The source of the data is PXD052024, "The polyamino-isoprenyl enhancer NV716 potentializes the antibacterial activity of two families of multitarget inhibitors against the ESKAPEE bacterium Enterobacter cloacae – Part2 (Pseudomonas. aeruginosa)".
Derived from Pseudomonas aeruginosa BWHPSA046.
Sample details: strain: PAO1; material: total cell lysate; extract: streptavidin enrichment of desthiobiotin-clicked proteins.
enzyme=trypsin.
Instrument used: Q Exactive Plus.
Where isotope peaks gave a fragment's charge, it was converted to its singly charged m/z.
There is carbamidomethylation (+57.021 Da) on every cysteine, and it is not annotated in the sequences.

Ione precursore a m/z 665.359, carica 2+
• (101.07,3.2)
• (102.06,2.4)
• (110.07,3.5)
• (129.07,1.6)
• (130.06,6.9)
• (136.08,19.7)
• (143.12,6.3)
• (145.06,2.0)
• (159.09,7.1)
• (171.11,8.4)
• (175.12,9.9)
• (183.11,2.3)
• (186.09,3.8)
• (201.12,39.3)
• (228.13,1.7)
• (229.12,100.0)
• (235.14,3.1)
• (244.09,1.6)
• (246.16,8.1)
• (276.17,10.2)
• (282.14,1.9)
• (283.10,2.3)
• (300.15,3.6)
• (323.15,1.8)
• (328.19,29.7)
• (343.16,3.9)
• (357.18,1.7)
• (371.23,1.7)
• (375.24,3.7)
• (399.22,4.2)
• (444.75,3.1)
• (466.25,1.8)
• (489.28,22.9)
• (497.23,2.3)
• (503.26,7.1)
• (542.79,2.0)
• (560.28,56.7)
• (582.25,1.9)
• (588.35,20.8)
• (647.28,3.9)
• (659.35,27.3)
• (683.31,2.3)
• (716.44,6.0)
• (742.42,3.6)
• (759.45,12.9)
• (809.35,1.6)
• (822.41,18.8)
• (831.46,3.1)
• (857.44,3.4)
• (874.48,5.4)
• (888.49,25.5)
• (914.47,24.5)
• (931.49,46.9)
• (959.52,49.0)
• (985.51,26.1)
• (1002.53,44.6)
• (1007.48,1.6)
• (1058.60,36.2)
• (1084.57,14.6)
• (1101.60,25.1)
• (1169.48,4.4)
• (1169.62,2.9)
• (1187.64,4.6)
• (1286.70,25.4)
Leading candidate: VEVAGDK(+43.01)VNVTR, probability 0.90
Mods: carbamylation on K7 | Monoisotopic mass: 1328.7048 Da | Matched intensity: 58% | Taxon: Pseudomonas aeruginosa | Measured neutral mass: 1328.703 Da
Marked peaks: 229.12 b2, 931.49 y8, 1002.53 y9, 201.12 a2, 328.19 b3, 985.51 y9-NH3, 1101.60 y10, 914.47 y8-NH3, 489.28 y4, 588.35 y5, 1084.57 y10-NH3, 759.45 y6, 276.17 y2, 175.12 y1, 171.11 int(VA), 143.12 int(VA-CO), 874.48 y7, 399.22 b4, 375.24 y3, 742.42 y6-NH3, 300.15 int(EVA), 857.44 y7-NH3, 101.07 int(AG-CO), 102.06 imm(E), 542.79 y10-NH3++, 282.14 int(EVA-H2O), 466.25 y8++, 371.23 a4, 357.18 int(EVAG), 228.13 int(VAG), 244.09 int(AGD), 129.07 int(AG)